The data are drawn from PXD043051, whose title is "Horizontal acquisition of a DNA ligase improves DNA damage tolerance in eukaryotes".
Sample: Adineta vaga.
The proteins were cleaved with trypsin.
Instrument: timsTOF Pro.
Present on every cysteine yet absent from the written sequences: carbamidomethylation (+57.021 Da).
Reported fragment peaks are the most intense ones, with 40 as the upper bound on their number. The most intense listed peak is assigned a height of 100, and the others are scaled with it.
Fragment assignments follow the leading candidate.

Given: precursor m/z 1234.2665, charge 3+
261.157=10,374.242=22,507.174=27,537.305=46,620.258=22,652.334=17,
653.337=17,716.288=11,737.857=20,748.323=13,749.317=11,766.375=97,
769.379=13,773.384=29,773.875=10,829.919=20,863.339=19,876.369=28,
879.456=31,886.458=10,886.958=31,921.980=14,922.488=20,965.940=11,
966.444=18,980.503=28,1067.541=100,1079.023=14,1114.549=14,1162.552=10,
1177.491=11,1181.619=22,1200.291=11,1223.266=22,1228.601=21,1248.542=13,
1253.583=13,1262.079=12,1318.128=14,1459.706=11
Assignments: 1067.541: y9 | 766.375: y6 | 537.305: y4 | 879.456: y7 | 876.369: b7 | 980.503: y8 | 507.174: b4 | 374.242: y3 | 620.258: b5 | 1228.601: prec-NH3+++ | 652.334: y5 | 748.323: b6 | 1248.542: b11 | 261.157: y2
Peptide: EDFDIQQSDVALLALLACCTQEISTLNDYLNK
Chance of being right: 90%
Other possibilities: nothing close
PTMs: only the fixed ones
Elemental formula: C159H254N40O57S2
Calculated monoisotopic mass: 3699.7648 Da
Mass error: +3.5 ppm
Intensity explained: 54%
Cleavages seen: 13 of 31
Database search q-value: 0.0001
Precursor neutral mass: 3699.778 Da